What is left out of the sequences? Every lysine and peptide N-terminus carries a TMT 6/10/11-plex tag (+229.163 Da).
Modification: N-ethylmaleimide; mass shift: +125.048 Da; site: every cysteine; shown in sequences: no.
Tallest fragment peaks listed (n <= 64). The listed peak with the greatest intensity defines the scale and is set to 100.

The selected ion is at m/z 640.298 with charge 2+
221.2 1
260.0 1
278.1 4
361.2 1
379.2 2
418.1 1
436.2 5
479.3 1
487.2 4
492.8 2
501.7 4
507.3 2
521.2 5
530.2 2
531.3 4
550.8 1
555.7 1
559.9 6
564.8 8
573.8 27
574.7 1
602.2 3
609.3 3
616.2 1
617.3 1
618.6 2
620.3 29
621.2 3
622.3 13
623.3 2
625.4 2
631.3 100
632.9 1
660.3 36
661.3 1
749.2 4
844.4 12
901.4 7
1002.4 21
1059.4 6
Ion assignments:
| m/z | ion |
|---|---|
| 278.1 | y3 +GSD |
| 379.2 | y4 +T |
| 436.2 | y5 +G |
| 620.3 | y7 +PS |
| 749.2 | y8 +E |
| 531.3 | b3 +ATE |
| 660.3 | b4 +E |
| 844.4 | b6 +PS |
| 901.4 | b7 +G |
| 1002.4 | b8 +T |
| 1059.4 | b9 +G |
| 602.2 | y7-18 |
| 631.3 | parent-18(2+) |
| 621.2 | y7 M+1 |
| 661.3 | b4 M+1 |
Interpretation: ATEEPSGTGSD
Estimated confidence: 99%
Monoisotopic mass: 1278.5778 Da
Cleavages seen: 6 of 10
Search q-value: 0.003
Source protein: Caveolae-associated protein 1 (Cavin1, O54724)
Location: 33-43
Protein's organism: Mus musculus
Precursor neutral mass: 1278.581 Da
Peptide ends: one end was not made by the enzyme

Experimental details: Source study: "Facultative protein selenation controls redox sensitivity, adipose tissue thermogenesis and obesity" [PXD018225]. Taxon: Mus musculus. The peptides come from proteins digested with trypsin. The measurements used LTQ Orbitrap Velos as the mass spectrometer and CID for fragmentation. Fragment masses are of low resolution, good to about 0.5 m/z.